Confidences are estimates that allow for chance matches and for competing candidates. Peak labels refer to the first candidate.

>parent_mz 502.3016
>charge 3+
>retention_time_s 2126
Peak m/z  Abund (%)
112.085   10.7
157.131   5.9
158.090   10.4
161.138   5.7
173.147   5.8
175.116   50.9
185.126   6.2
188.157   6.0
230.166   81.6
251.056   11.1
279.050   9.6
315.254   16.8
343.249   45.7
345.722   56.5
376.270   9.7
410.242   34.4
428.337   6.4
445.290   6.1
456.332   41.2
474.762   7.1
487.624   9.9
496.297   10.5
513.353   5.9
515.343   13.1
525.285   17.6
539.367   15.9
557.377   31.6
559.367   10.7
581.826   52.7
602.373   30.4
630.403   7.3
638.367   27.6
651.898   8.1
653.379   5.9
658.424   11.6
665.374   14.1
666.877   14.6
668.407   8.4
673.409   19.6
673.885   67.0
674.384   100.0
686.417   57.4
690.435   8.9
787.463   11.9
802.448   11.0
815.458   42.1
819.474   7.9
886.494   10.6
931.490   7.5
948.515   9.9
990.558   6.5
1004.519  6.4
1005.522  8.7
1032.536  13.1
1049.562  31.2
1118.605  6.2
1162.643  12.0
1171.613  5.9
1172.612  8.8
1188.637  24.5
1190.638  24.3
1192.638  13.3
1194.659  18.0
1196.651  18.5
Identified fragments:
m/z 112.085: imm(R-NH3)
m/z 158.090: y1-NH3
m/z 175.116: y1
m/z 230.166: cleaved tag
m/z 315.254: a1
m/z 343.249: b1
m/z 345.722: y4^2+
m/z 410.242: y5^2+
m/z 428.337: a2
m/z 445.290: int SK(tmt)
m/z 456.332: b2
m/z 474.762: y6^2+
m/z 496.297: p-H2O^3+
m/z 515.343: y2-NH3
m/z 525.285: y7^2+
m/z 539.367: b3-H2O
m/z 557.377: b3
m/z 581.826: y8^2+
m/z 602.373: y3-NH3
m/z 658.424: a4
m/z 668.407: b4-H2O
m/z 673.409: y4-NH3
m/z 686.417: b4
m/z 690.435: y4
m/z 787.463: a5
m/z 802.448: y5-NH3
m/z 815.458: b5
m/z 819.474: y5
m/z 886.494: b6
m/z 931.490: y6-NH3
m/z 948.515: y6
m/z 1032.536: y7-NH3
m/z 1049.562: y7
m/z 1162.643: y8
Leading candidate: (tmt)-LITEEASK(tmt)R
How sure: near certain, 99%
PTMs: a TMT 6/10/11-plex tag on the N-terminus and a TMT 6/10/11-plex tag on K8
Molecular formula: C60[13C]8H119N15[15N]2O20
Calculated mass: 1503.9026 Da
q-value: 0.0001
From protein: Isocitrate dehydrogenase [NAD] subunit alpha, mitochondrial (Idh3a, Q9D6R2)
Residues: 170-178
Organism: Mus musculus
Measured neutral mass: 1503.883 Da

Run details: The specimen is from Mus musculus. Conditions of this sample: run type: fraction series; material: striatum; mixed conditions: vehicle + L-dopa and sitagliptin + L-dopa; fraction: fraction 01. Proteins were digested with trypsin. The mass spectrometer used was Orbitrap Exploris 240, with HCD as the fragmentation method.